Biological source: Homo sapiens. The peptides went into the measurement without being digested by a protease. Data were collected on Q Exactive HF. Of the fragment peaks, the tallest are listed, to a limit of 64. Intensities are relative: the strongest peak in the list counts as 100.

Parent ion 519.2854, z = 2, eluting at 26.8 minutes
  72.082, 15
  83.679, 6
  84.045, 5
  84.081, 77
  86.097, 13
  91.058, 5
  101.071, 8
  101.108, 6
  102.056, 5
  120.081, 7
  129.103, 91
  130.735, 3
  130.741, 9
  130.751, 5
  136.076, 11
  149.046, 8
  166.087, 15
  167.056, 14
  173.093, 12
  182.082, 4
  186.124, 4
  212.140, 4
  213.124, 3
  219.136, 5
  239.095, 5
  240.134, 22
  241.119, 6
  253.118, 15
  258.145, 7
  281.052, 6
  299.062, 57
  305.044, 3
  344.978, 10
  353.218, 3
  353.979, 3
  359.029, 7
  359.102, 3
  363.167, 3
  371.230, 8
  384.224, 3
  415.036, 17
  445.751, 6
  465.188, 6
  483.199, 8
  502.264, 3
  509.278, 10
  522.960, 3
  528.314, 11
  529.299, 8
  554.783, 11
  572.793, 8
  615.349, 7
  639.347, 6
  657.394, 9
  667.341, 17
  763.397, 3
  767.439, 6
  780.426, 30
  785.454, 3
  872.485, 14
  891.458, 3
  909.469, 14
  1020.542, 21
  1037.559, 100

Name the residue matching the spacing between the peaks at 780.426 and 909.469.
The peaks are 129.043 apart, matching glutamate (E) with residue mass 129.043.

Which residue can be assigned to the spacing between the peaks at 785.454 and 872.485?
With a residue mass of 87.032, serine (S) matches the gap of 87.031.

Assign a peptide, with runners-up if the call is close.
#1 KEIGTKQSF	0.99

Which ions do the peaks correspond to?
84.045 → imm. E-H2O
84.081 → imm. K-NH3
86.097 → imm. L/I
101.071 → imm. Q
101.108 → a1
102.056 → imm. E
120.081 → imm. F
166.087 → y1
240.134 → b2-H2O
241.119 → b2-NH3
253.118 → y2
258.145 → b2
353.218 → b3-H2O
363.167 → y3-H2O
371.230 → b3
384.224 → b7-H2O^2+
529.299 → b5
657.394 → b6
667.341 → y6
763.397 → y7-NH3
767.439 → b7-H2O
780.426 → y7
785.454 → b7
872.485 → b8
891.458 → y8-H2O
909.469 → y8
1037.559 → precursor